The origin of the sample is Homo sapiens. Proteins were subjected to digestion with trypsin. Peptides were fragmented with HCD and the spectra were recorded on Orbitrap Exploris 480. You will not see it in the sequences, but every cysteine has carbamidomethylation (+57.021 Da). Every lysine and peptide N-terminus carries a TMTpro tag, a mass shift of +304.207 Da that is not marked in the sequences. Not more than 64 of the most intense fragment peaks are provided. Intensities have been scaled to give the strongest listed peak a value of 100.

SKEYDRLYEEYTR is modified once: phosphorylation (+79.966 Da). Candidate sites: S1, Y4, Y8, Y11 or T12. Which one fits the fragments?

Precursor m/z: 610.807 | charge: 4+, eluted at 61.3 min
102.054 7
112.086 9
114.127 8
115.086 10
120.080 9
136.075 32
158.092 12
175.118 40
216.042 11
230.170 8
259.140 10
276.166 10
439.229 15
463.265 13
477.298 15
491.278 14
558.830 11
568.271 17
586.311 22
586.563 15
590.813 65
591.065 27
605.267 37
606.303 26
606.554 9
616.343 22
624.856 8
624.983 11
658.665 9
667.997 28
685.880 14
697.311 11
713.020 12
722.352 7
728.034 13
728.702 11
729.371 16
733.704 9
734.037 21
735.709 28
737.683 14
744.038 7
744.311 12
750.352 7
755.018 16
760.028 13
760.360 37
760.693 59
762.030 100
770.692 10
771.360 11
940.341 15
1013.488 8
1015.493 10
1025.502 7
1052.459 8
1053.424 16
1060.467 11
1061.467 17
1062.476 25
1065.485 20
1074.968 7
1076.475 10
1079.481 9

A fit to y3 at 439.229, y4 at 568.271 and b10^3 at 667.997 is obtained with Y8 and not with Y11. The ions y8^2 at 605.267, b5^2 at 616.343 and y7 at 1053.424 fit Y8 and not Y4. Y8 fits y3 at 439.229, y4 at 568.271 and b10^3 at 667.997; the alternative, T12, fails to. SKEYDRLY[Phospho]EEYTR, with Y8 as the site.

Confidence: 99%
Ion assignments:
imm E 102.05
imm R-17 112.09
imm Y 136.08
y1-17 158.09
y1 175.12
imm Y(ph) 216.04
y2-17 259.14
y2 276.17
y3 439.23
b6^3 463.27
b3^2 477.30
b4^2 558.83
y4 568.27
prec-98^4 586.31
prec-98^4 13C 586.56
y8^2 605.27
prec-18^4 606.30
prec-17^4 606.55
b5^2 616.34
b9^3 624.98
b10^3 668.00
b6-17^2 685.88
y5 697.31
b11^3 722.35
y10^2 744.31
y6 940.34
y7 1053.42